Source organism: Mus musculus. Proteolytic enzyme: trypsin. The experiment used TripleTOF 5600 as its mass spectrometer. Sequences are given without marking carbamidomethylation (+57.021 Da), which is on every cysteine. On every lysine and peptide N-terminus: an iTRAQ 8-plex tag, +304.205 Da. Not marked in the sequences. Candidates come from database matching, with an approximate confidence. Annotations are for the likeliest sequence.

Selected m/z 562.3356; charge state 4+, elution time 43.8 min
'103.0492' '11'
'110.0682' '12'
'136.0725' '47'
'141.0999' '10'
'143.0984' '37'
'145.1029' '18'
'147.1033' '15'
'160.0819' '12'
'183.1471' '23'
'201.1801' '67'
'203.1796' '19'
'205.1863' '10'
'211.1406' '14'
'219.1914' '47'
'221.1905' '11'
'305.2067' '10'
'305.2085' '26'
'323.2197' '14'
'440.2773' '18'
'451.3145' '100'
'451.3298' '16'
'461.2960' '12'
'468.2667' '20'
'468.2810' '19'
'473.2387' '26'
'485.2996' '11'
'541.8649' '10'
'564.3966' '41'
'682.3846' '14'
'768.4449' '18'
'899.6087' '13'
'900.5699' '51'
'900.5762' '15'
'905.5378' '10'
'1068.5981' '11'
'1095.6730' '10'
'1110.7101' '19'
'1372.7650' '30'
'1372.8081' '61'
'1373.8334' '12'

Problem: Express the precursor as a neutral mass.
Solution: 2245.313 Da; that is (m/z − 1.00728) times 4.

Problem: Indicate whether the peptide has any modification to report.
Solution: No, nothing to report.

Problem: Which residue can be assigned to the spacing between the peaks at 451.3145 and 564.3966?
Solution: Gap 113.0821: leucine or isoleucine (L/I), residue mass 113.0841.

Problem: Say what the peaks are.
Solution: 451.3145 [y1+], 564.3966 [y2+], 468.2810 [b1+], 900.5762 [b2+], 1110.7101 [b4+], 1372.8081 [b6+], 768.4449 [b7++], 440.2773 [a1+], 473.2387 [internal-PLFD]

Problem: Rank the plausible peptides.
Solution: YKPLFDYFIK [99%]

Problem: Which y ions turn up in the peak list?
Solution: y1 and y2.